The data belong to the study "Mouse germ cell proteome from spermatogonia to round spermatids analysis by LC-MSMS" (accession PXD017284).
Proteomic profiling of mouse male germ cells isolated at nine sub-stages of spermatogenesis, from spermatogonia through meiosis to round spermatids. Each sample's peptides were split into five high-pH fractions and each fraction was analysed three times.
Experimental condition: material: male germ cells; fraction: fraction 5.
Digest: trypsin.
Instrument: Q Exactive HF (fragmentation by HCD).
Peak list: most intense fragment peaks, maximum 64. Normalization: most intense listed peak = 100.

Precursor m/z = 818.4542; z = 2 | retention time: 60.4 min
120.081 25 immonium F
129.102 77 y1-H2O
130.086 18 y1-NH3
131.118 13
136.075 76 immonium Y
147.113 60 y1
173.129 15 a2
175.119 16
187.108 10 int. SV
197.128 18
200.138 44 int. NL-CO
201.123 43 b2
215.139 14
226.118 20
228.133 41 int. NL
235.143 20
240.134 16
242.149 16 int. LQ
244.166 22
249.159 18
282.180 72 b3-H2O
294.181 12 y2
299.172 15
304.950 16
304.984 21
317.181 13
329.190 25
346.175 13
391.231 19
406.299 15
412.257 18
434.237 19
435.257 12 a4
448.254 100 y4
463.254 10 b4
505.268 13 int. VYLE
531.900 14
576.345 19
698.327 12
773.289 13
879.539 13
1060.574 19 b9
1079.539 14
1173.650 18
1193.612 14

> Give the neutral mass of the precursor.
A neutral mass of 1634.894 Da follows from (m/z − 1.00728) × 2.

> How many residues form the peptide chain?
Its length is 14 residues.

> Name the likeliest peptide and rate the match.
  LSVYLENLQKPGFK [confident]

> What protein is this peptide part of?
T-cell activation inhibitor, mitochondrial (TCAIM, Q66JZ4), residues 65 to 78.

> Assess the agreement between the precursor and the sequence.
The error is -5.7 ppm relative to the theoretical m/z of 818.4589.